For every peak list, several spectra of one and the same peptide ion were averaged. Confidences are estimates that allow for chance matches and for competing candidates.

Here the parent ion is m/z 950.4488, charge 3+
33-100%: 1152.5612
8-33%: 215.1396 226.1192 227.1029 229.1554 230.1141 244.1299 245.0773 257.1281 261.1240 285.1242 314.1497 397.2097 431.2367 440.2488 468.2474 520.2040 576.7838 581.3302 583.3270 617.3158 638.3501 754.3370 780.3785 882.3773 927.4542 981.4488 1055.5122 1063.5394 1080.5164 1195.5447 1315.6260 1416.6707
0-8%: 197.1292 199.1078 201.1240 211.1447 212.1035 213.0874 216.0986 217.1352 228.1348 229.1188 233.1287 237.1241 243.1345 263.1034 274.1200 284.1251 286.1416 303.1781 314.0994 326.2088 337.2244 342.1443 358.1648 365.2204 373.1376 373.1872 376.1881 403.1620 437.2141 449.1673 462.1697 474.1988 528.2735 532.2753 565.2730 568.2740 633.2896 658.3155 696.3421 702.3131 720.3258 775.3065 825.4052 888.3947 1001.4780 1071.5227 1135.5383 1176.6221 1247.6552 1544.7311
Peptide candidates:
1. DAFDALSWLASQQTYPQFYWQQR 0.99
Molecular formula: C133H181N33O38 | Matched intensity: 36% | Protein match: Isochorismate synthase MenF (menF, P38051) | Organism: Escherichia coli | Order not shown by the fragments: D1-D4, W8-Q12, Q22-R23
Marked peaks: 1152.56 y_8, 927.45 y_6, 780.38 y_5, 617.32 y_4, 1315.63 y_9, 576.78 y_8++, 1416.67 y_10, 520.20 b_5, 1055.51 y_7, 431.24 y_3, 633.29 b_6, 449.17 b_4, 720.33 b_7, 1544.73 y_11, 888.39 b_8-H2O, 1001.48 b_9-H2O, 373.19 internal PQF, 1135.54 y_8-NH3, 303.18 y_2, 702.31 b_7-H2O, 568.27 y_8-NH3++, 658.32 y_9++

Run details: The sample originates from Escherichia coli. Fragmentation method: HCD.